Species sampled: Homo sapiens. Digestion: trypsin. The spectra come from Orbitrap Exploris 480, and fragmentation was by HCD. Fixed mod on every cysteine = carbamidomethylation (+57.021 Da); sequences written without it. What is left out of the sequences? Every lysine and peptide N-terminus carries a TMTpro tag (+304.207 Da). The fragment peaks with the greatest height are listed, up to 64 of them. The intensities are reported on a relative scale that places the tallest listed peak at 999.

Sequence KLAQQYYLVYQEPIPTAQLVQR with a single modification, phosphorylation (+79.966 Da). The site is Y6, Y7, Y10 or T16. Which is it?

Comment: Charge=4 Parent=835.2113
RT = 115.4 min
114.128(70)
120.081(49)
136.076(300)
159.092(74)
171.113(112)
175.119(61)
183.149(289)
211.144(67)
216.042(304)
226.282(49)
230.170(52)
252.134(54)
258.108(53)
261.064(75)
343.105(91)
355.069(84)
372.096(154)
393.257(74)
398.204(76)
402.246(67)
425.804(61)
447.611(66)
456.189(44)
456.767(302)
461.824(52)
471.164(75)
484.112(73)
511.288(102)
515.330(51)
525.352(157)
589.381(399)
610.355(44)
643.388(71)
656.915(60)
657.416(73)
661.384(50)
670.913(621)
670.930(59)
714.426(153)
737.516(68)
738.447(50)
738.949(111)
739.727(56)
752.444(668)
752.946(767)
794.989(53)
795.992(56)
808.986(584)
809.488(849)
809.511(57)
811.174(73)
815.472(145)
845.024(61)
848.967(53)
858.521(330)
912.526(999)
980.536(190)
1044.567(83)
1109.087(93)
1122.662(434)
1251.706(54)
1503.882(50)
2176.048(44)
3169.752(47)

The modification is on Y10: KLAQQYYLVY[Phospho]QEPIPTAQLVQR. The site that agrees with b7++ at 752.444, b8++ at 808.986 and b9++ at 858.521 is Y10 and not Y7. The evidence from b6++ at 670.913, b7++ at 752.444 and b8++ at 808.986 fits Y10 and not Y6. The signal assigned to y8++ at 456.767, y8 at 912.526 and y10 at 1122.662 is compatible with Y10 and not with T16.

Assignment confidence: 99%
Fragment annotation: 912.53 (y8), 809.49 (b8++ M+1), 752.95 (b7++ M+1), 752.44 (b7++), 670.91 (b6++), 808.99 (b8++), 1122.66 (y10), 589.38 (b5++), 858.52 (b9++), 216.04 (Y(ph) immonium), 456.77 (y8++), 136.08 (Y immonium), 183.15 (internal PI-CO), 525.35 (b4++), 372.10 (internal Y[Phospho]Q), 714.43 (y6), 815.47 (y7), 511.29 (internal PTAQL), 343.11 (internal VY[Phospho]), 398.20 (internal PTAQ), 471.16 (internal VY[Phospho]Q), 643.39 (y5), 737.52 (b1), 402.25 (y3), 211.14 (internal PI), 175.12 (y1), 425.80 (b2++), 1251.71 (y11), 258.11 (internal QE), 515.33 (y4), 1503.88 (b7), 456.19 (internal LVY[Phospho]), 610.36 (internal PTAQLV)